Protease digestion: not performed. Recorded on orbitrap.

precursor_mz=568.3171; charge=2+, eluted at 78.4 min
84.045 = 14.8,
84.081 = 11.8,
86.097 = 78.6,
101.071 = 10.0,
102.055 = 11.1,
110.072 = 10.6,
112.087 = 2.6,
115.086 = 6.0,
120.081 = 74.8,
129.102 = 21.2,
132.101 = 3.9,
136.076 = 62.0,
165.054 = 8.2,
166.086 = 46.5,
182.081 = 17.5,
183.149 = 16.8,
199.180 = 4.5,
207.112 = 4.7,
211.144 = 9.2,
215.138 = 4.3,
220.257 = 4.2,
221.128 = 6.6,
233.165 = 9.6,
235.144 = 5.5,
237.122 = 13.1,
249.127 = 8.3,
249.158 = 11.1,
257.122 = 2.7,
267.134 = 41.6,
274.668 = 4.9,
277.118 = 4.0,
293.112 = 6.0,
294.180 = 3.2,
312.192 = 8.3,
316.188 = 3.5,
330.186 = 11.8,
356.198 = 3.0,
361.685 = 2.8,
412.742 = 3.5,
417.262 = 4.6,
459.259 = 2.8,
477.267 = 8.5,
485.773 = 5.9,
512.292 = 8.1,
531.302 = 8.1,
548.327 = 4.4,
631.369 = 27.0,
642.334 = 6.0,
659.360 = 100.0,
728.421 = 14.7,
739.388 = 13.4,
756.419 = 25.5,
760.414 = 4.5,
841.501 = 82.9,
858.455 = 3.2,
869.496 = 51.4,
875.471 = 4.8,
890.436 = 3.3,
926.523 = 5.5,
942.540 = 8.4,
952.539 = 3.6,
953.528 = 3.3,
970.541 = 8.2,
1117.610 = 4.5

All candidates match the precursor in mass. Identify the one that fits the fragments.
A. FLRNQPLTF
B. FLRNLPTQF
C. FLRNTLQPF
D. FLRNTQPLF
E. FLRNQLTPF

Chosen: A (FLRNQPLTF).

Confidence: very high
Annotation: y1 166.086, y2 267.134, y4 477.267, y7 875.471, b3 417.262, b4 531.302, b5 659.360, b5++ 330.186, b6 756.419, b7 869.496, b8 970.541, b8++ 485.773, y2-H2O 249.127, y4-H2O 459.259, y7-NH3 858.455, b5-NH3 642.334, b6-NH3 739.388, b8-H2O 952.539, b8-NH3 953.528, a2 233.165, a5 631.369, a6 728.421, a7 841.501, internal PL-CO 183.149, internal PL 211.144, internal LT 215.138, internal PLT-H2O 294.180, internal PLT 312.192, internal LRNQ 512.292, imm(Q-NH3) 84.045, imm(L/I) 86.097, imm(Q) 101.071, imm(R-NH3) 112.087, imm(F) 120.081